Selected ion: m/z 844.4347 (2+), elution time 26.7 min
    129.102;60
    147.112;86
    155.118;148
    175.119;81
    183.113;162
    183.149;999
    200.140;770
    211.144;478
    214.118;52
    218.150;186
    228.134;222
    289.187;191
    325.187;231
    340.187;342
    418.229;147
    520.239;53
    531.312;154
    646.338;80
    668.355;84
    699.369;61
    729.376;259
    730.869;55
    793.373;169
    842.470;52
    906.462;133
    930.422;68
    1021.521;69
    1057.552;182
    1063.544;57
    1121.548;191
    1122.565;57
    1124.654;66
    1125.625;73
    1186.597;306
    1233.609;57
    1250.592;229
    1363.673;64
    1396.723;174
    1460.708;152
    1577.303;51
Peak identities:
147.112: y1 +K
218.150: y2 +A
289.187: y3 +A
418.229: y4 +E
531.312: y5 +L
646.338: y6 +D
793.373: y7 +M[+15.9949]
906.462: y8 +I
1121.548: y10 +TN
1250.592: y11 +E
1363.673: y12 +I
730.869: y13 2+ +P
228.134: b2 +NL
325.187: b3 +P
668.355: b6 +IET
129.102: y1-H2O
729.376: y7-CH4SO
1057.552: y10-CH4SO
1186.597: y11-CH4SO
1396.723: y13-CH4SO
200.140: a2
183.149: internal LP-CO
211.144: internal LP
340.187: internal PIE
Proposed peptide: NLPIETNIM[+15.9949]DLEAAK
Assignment confidence: almost certain, 99%
Mods: oxidation on M9 | Formula: C72H122N18O26S | Calculated monoisotopic mass: 1686.8498 Da | Error: +3.0 ppm | Cleavages seen: 13 of 14 | Observed mass: 1686.855 Da

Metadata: Protease for the digest: trypsin. Fragmented by HCD.